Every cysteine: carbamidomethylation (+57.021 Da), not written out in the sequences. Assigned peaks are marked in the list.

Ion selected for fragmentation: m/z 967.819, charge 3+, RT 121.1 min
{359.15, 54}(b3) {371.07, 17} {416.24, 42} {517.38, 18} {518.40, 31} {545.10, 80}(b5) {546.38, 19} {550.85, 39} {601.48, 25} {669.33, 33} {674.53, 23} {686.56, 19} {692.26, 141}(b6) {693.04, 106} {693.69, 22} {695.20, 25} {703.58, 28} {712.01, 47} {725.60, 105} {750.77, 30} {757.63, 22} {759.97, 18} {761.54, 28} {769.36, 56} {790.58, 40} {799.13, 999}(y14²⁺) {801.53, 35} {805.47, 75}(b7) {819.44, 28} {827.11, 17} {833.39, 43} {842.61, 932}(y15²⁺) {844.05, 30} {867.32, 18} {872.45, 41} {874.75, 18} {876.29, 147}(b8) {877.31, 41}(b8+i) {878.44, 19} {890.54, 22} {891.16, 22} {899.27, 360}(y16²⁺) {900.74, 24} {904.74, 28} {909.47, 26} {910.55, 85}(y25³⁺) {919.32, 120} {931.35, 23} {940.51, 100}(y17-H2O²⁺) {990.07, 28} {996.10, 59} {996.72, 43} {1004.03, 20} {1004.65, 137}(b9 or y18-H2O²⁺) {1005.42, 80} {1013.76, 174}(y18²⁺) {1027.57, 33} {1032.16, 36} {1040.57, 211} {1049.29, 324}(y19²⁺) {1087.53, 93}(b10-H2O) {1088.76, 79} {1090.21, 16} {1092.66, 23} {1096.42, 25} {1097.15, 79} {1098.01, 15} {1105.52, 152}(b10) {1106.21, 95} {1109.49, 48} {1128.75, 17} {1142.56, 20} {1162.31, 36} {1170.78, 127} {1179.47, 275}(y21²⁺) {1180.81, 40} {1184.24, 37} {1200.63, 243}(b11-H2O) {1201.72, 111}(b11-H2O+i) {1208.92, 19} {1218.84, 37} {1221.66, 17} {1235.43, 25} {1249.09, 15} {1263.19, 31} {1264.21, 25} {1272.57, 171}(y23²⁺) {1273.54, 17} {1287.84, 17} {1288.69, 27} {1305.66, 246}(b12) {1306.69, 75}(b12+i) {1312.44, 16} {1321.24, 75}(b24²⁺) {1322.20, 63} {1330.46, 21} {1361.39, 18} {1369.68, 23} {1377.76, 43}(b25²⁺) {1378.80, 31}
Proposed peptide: [Acetyl]-MNAGEFLAQTLSPDANVRLNAEKQLE
Estimated probability: 99%
Alternatives: n/a
Modifications: acetylation on the N-terminus | Chemical formula: C124H201N35O43S | Calculated monoisotopic mass: 2900.4338 Da | Intensity explained: 64% | Cleavages seen: 11 of 25 | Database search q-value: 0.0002 | From protein: Importin subunit beta-1 (kap95, O13864) | Residues: 1-26 | Precursor neutral mass: 2900.435 Da | Residues whose order the peaks leave open: N2-A3, G4-E5, Q9-T10, P13-Q24

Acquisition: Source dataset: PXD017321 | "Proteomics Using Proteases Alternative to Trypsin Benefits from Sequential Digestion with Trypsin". Organism(s): Schizosaccharomyces pombe OY26. Sample conditions: strain: oy26; material: whole cell lysate; extract: in-gel digest with GluC. Proteins were subjected to digestion with Glu-C. The peptide ions were fragmented by CID; the mass spectrometer was LTQ Orbitrap Elite. Fragment m/z values are accurate only to about 0.5.